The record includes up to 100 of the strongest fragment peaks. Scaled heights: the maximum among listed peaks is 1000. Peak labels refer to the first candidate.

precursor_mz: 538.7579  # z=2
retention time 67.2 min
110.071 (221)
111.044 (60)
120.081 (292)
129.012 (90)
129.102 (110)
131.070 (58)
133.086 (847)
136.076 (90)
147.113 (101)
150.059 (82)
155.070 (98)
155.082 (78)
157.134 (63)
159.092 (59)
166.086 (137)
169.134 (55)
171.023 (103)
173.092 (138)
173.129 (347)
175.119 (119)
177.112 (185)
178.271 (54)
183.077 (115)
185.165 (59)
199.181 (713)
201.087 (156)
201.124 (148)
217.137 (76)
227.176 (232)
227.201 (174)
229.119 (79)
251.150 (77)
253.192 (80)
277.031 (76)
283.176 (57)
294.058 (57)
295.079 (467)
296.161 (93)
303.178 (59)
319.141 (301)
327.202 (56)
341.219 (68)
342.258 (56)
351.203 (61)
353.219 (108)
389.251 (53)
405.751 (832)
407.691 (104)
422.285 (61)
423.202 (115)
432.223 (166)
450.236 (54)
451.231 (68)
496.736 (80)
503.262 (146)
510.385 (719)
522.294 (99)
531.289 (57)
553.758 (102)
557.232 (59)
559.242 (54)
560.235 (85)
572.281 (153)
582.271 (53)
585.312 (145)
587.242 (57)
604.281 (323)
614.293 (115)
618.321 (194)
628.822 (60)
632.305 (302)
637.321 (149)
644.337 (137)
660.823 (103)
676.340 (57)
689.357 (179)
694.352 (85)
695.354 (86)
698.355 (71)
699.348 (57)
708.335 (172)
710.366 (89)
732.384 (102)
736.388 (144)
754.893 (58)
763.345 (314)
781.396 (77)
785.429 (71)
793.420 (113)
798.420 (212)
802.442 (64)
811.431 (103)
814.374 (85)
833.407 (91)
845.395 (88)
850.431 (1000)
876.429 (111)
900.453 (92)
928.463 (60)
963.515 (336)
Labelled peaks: {"y2+ +HY": 319.141, "y3+ +L": 432.223, "y4+ +A": 503.262, "y5+ +E": 632.305, "y6+ +M": 763.345, "y7+ +L": 876.429, "b2+ +EA": 201.087, "y5-H2O+": 614.293, "b2-H2O+": 183.077, "b3-H2O+": 296.161, "a2+": 173.092, "immonium H": 110.071, "immonium Y": 136.076}
Best hit: EALMEALHY - good, 90%
Mods: none | Theoretical neutral mass: 1075.5008 Da | Precursor error: +0.4 ppm | Matched intensity: 15% | Bond coverage: 6 of 8 | Species: Mus musculus | Peptide ends: one end was not made by the enzyme | Order not fixed by the main ion series: E1-A2, H8-Y9

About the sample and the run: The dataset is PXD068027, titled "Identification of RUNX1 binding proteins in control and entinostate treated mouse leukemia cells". Organism of origin: Mus musculus. The sample: strain: CM+ leukemia cells (Cbfb+/56M, Mx1-Cre+), mixed C57BL/6;129S background; material: leukemia cells, nuclear lysate; health: acute myeloid leukemia; treatment: vehicle (DMSO); time: 24 h; extract: anti-RUNX1 immunoprecipitation. Proteolysis: trypsin. Fragmentation by HCD; spectra measured on Orbitrap Fusion Lumos.